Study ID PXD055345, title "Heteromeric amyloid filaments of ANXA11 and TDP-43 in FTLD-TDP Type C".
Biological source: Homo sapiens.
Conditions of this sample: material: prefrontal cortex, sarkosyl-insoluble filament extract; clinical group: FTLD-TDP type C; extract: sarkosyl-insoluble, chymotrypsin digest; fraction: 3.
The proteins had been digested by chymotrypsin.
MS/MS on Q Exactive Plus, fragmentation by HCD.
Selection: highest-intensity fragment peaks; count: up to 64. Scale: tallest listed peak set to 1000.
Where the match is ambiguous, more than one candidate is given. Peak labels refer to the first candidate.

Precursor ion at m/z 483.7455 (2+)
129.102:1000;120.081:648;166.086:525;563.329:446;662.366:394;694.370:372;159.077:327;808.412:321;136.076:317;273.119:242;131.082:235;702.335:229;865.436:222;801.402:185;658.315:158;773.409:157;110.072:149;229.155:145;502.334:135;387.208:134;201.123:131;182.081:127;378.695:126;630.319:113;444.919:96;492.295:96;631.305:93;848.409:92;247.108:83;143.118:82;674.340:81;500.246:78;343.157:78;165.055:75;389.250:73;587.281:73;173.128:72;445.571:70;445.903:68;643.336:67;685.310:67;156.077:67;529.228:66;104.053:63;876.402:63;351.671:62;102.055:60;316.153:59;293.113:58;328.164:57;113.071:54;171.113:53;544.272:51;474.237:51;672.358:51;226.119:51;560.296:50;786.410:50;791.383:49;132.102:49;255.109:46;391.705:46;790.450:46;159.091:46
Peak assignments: 104.053 Imm-M | 120.081 Imm-F | 131.082 a2 | 143.118 internal AV-CO | 159.077 b2 | 166.086 y1 | 171.113 internal AV | 255.109 b3-H2O | 273.119 b3 | 316.153 b6++ | 343.157 b7-NH3++ | 351.671 b7++ | 492.295 y4 | 563.329 y5 | 674.340 a7 | 685.310 b7-NH3 | 694.370 y6 | 702.335 b7 | 773.409 a8 | 791.383 y7-NH3 | 801.402 b8 | 808.412 y7 | 848.409 y8-NH3 | 865.436 y8
Best candidate: TGNMARAVF (prob. 99%)
Monoisotopic mass: 965.4753 Da; Mass error: +1.2 ppm; From protein: Transmembrane protein 70, mitochondrial (TMEM70, Q9BUB7); Position in protein: 97-105; Protein's organism: Homo sapiens; Observed mass: 965.476 Da
Probably mixed in: DIRDSAKC[Carbamidomethyl]IRTL/3 at m/z 483.26, with 132.102 y1 | 389.250 y3 | 500.246 b4 | 502.334 y4 | 587.281 b5 | 658.315 b6 | 662.366 y5 | 786.410 b7